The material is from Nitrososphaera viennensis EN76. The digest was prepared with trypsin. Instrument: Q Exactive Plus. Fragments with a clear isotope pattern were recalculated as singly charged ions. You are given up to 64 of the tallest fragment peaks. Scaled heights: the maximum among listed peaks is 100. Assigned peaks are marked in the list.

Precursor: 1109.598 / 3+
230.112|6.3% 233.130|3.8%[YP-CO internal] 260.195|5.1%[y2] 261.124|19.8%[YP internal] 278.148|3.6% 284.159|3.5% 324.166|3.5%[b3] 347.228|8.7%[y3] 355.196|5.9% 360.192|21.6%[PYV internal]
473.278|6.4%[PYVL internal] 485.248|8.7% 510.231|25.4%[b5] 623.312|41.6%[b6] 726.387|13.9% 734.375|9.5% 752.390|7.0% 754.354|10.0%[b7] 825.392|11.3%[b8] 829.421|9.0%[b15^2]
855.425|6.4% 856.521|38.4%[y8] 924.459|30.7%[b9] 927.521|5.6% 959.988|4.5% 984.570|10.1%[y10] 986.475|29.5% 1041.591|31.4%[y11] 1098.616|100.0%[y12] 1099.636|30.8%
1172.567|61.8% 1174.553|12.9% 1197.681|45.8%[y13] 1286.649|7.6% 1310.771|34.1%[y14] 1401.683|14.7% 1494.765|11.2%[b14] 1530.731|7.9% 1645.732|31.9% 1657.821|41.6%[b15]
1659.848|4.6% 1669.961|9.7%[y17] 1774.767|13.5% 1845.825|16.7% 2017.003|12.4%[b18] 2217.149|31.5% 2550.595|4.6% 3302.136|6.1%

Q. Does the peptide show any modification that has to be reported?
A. Negative.

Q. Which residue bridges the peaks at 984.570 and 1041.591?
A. The gap amounts to 57.021; the matching residue is glycine (G) at residue mass 57.021.

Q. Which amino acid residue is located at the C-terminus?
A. Lysine, written K.

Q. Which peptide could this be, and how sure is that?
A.
1. SVHDAIMAVKDVVEYPYVLVGGGAPEALVSLK, probability 99%